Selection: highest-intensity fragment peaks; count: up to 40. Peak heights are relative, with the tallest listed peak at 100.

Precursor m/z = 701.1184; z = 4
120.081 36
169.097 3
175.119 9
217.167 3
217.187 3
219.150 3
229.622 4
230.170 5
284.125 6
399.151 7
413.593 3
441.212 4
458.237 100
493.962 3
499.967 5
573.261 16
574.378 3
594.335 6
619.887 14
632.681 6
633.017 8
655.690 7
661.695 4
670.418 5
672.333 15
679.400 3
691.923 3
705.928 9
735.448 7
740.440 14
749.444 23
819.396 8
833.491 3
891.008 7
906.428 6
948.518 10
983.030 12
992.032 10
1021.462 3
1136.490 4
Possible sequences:
#1 (tmt)-RK(tmt)PSVPDTASPADDSFVDPGER: 99%
Modified residues: a TMT 6/10/11-plex tag on the N-terminus and a TMT 6/10/11-plex tag on K2
Formula: C115[13C]8H195N31[15N]2O41
Calculated monoisotopic mass: 2800.4397 Da
Mass error: +1.7 ppm
Explained intensity: 89%
From protein: Cytoplasmic protein (Nck1, A0A9K3Y859)
Observed mass: 2800.444 Da
Stretches of unproven order: R1-D7, T8-A9, P11-A12, P19-E21
Ion assignments:
175.12  y1 +R
458.24  y4 +PGE
229.62  y4^2+
573.26  y5 +D
672.33  y6 +V
819.40  y7 +F
906.43  y8 +S
1021.46  y9 +D
1136.49  y10 +D
619.89  b7^2+
413.59  b7^3+
705.93  b9^2+ +TA
749.44  b10^2+ +S
499.97  b10^3+
833.49  b12^2+ +PA
891.01  b13^2+ +D
594.34  b13^3+
948.52  b14^2+ +D
632.68  b14^3+
992.03  b15^2+ +S
661.70  b15^3+
441.21  y4-NH3
740.44  b10-H2O^2+
983.03  b15-H2O^2+
169.10  int. PA
284.13  int. PAD
399.15  int. PADD
120.08  Imm-F
230.17  tag ion
633.02  b14^3+ isotope

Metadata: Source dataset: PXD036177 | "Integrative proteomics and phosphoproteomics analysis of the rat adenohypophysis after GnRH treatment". Species: Rattus norvegicus. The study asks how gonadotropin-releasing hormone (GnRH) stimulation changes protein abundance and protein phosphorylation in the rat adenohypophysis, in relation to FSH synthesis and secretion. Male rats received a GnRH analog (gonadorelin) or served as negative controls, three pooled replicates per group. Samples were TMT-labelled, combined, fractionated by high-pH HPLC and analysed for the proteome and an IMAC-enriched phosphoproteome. Sample details: material: adenohypophysis; multiplexed conditions: negative control and GnRH (gonadorelin) treated. Enzymatic digestion was performed using trypsin. MS/MS on Q Exactive HF, fragmentation by HCD.